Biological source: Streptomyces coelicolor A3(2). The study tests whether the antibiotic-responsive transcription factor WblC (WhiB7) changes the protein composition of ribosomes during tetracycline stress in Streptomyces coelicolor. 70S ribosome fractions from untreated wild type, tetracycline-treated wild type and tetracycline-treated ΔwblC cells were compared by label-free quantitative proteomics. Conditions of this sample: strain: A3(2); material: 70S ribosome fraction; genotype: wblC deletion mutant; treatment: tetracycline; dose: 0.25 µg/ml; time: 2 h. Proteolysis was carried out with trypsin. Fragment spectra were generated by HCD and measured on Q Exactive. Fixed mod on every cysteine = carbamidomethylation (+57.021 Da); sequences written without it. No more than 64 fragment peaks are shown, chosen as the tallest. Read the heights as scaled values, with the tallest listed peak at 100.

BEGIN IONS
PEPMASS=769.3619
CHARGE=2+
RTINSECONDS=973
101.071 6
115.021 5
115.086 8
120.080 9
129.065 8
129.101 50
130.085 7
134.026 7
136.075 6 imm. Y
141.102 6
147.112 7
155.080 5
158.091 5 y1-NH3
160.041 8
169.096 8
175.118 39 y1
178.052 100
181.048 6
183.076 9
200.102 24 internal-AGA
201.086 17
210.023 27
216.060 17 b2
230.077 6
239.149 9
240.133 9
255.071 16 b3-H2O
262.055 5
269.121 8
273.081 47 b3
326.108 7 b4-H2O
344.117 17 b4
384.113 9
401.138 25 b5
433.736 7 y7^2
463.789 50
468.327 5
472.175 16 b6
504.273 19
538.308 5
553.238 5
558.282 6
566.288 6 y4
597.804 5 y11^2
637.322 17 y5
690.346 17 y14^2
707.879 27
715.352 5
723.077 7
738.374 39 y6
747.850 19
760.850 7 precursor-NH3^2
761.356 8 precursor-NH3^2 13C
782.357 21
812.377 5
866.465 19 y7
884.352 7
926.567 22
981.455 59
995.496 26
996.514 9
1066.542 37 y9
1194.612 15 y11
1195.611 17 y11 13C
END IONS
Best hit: [+43.0058]-DGGAGAAEKTAYVER (prob. 0.85)
Chemical formula: C63H100N20O25
Monoisotopic mass: 1536.7168 Da
Precursor error: -4.9 ppm
Bond coverage: 11 of 14
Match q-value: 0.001
Source protein: Small ribosomal subunit protein uS5 (rpsE, P46790)
Location: 23-37
Organism: Streptomyces coelicolor
Precursor neutral mass: 1536.709 Da